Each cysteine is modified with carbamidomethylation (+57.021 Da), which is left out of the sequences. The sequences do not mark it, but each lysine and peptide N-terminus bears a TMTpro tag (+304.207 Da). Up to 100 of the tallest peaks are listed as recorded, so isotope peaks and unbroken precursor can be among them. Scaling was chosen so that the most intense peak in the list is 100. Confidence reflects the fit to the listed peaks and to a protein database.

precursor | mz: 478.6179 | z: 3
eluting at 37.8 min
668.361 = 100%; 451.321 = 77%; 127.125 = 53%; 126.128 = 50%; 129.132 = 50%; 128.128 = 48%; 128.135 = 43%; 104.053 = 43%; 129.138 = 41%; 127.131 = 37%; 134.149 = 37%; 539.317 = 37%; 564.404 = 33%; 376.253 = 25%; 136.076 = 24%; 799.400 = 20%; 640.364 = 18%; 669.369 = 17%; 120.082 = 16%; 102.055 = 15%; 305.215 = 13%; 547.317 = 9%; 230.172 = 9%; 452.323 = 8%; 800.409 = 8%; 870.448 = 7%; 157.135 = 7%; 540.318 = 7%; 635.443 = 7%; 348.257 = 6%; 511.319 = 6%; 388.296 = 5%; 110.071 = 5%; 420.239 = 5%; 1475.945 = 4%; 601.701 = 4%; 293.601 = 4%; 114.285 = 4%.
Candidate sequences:
1. AYEMALK, probability 99%
Modified residues: only the fixed ones | Theoretical neutral mass: 1432.8245 Da | Share of listed intensity explained: 91% | Species: Mus musculus
Fragment assignments: y1 (451.321) | y2 (564.404) | y3 (635.443) | b1 (376.253) | b2 (539.317) | b3 (668.361) | b4 (799.400) | a1 (348.257) | a2 (511.319) | a3 (640.364) | imm. E (102.055) | imm. M (104.053) | imm. Y (136.076) | intact tag (305.215) | tag reporter (126.128) | tag reporter (127.125) | tag reporter (127.131) | tag reporter (128.128) | tag reporter (128.135) | tag reporter (129.132) | tag reporter (129.138) | tag reporter (134.149) | y1 isotope (452.323) | b2 isotope (540.318) | b3 isotope (669.369) | b4 isotope (800.409)

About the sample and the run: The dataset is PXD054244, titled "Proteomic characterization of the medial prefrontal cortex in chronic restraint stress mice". Biological source: Mus musculus. Medial prefrontal cortex lysed in SDS buffer with protease inhibitors, reduced with DTT, alkylated with iodoacetamide, acetone precipitated, digested, TMT labelled; LC-MS/MS on Orbitrap Fusion Lumos. The sample: material: medial prefrontal cortex. The proteins had been digested by trypsin. Instrument | Orbitrap Fusion Lumos.